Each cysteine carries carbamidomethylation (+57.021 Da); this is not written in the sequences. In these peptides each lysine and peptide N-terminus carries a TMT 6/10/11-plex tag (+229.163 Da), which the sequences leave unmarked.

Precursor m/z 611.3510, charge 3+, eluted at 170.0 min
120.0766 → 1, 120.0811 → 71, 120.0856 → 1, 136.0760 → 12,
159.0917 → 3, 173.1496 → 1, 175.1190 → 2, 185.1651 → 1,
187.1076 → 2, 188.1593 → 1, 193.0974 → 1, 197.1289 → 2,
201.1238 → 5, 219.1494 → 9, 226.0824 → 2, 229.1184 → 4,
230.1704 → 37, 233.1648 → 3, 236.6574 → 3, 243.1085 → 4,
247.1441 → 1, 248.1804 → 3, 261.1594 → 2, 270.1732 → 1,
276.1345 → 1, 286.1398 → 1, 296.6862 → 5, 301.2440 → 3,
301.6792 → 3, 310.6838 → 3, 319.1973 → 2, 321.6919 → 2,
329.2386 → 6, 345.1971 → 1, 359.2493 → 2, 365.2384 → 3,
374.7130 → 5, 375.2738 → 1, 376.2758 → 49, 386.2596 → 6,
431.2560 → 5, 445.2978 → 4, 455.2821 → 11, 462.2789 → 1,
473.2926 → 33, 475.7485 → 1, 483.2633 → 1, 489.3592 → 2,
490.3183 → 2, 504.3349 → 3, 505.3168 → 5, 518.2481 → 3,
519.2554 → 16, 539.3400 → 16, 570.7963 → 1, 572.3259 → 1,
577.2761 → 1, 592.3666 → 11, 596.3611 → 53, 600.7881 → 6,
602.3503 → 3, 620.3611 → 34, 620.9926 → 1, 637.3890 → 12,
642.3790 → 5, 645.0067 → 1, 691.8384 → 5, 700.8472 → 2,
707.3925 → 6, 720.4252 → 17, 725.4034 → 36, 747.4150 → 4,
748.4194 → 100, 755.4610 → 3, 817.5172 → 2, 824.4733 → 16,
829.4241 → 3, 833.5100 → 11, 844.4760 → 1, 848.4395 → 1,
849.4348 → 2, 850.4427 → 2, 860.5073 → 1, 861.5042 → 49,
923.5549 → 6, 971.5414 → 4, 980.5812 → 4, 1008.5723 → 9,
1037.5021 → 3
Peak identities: 376.28 -> y1 +K | 539.34 -> y2 +Y | 270.17 -> y2 2+ | 596.36 -> y3 +G | 725.40 -> y4 +E | 824.47 -> y5 +V | 971.54 -> y6 +F | 329.24 -> b1 +V | 386.26 -> b2 +G | 473.29 -> b3 +S | 620.36 -> b4 +F | 748.42 -> b5 +Q | 861.50 -> b6 +L | 1008.57 -> b7 +F | 359.25 -> y1-NH3 | 707.39 -> y4-H2O | 455.28 -> b3-H2O | 602.35 -> b4-H2O | 844.48 -> b6-NH3 | 301.24 -> a1 | 445.30 -> a3 | 592.37 -> a4 | 720.43 -> a5 | 833.51 -> a6 | 980.58 -> a7 | 201.12 -> internal VE-CO | 219.15 -> internal FV-CO | 229.12 -> internal VE | 233.16 -> internal LF-CO | 247.14 -> internal FV | 261.16 -> internal LF | 276.13 -> internal FQ | 286.14 -> internal VEG | 120.08 -> immonium F | 136.08 -> immonium Y | 230.17 -> intact tag
Best match: VGSFQLFVEGYK, probability 99%
Backbone bonds with an ion: 11 of 11
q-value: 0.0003
Protein match: Phosphatidylinositol 4-kinase type 2-alpha (PI4K2A, Q9BTU6)
Protein's organism: Homo sapiens
Neutral mass: 1831.031 Da

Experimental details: Species of origin: Homo sapiens. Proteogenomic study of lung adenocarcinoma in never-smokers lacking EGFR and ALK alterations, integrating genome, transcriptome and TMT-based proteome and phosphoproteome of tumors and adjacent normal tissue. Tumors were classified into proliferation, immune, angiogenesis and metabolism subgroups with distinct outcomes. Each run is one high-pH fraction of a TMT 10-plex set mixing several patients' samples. Sample conditions: material: lung tissue; clinical group: never-smoker lung adenocarcinoma without EGFR or ALK alteration; extract: tryptic peptides, high-pH reversed-phase fraction, global proteome; fraction: 22. Peptides were generated by digestion with trypsin. The instrument was Q Exactive, and the fragmentation method was HCD.